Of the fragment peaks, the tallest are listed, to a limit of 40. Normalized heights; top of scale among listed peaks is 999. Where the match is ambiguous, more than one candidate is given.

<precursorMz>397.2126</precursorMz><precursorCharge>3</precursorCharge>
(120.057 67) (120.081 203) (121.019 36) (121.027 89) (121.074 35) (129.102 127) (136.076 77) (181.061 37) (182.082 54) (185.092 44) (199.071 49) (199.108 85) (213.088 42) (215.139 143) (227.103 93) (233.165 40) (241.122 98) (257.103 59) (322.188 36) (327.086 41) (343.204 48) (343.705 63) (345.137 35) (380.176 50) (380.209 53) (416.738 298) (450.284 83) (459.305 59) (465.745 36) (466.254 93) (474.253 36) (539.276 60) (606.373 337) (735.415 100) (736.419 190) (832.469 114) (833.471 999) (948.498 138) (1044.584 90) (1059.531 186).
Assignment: LEDPEGVKRF
Probability: 99%
Mods: none
Theoretical neutral mass: 1188.6139 Da
Precursor mass error: +1.7 ppm
Share of listed intensity explained: 30%
Bond coverage: 6 of 9
Taxon: Homo sapiens
Neutral mass: 1188.616 Da
Marked peaks: immonium F at 120.081, a(2)+ at 215.139, y(2)+ at 322.188, y(7)++ at 416.738, y(3)+ at 450.284, y(8)++ at 474.253, y(5)+ at 606.373, y(6)+ at 735.415, y(7)+ at 832.469

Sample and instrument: The biological material was derived from Homo sapiens. Experimental condition: material: primary tumor tissue (colon); clinical group: colorectal signet ring cell carcinoma; extract: HLA class I peptides (W6/32 immunoprecipitation). A protease was not used on the sample before the peptides were measured. Data were collected on Orbitrap Ascend.